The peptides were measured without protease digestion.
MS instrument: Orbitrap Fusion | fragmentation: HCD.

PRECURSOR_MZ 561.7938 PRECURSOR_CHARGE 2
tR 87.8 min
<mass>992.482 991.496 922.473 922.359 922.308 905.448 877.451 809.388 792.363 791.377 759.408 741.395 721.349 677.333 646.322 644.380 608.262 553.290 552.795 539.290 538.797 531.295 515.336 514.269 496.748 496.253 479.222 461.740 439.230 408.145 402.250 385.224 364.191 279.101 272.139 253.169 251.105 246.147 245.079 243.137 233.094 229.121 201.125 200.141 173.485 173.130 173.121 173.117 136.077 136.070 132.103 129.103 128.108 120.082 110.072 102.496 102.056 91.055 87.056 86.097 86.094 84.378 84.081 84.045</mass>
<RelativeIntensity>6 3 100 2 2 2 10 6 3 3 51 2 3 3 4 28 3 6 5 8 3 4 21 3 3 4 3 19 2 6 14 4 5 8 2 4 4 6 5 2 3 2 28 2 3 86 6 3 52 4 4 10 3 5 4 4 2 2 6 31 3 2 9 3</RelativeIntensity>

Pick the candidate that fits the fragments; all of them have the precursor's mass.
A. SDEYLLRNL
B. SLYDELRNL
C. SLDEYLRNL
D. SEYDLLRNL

The peptide is SLYDELRNL (B). Matching the b and y ions to the spectrum gives 10 for A, 17 for B, 13 for C and 10 for D.

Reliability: 0.99
Interpreted peaks: 84.045 immonium E-H2O; 86.097 immonium L/I; 87.056 immonium N; 102.056 immonium E; 132.103 y1; 136.077 immonium Y; 173.130 a2; 201.125 b2; 229.121 y2-NH3; 243.137 int(EL); 245.079 int(DE); 246.147 y2; 251.105 int(YD-CO); 279.101 int(YD); 364.191 b3; 385.224 y3-NH3; 402.250 y3; 408.145 int(YDE); 439.230 b7 2+; 461.740 y7 2+; 479.222 b4; 496.253 b8 2+; 514.269 int(DELR); 515.336 y4; 552.795 precursor-H2O 2+; 553.290 precursor-NH3 2+; 608.262 b5; 644.380 y5; 721.349 b6; 741.395 y6-H2O; 759.408 y6; 877.451 b7; 905.448 y7-NH3; 922.473 y7; 991.496 b8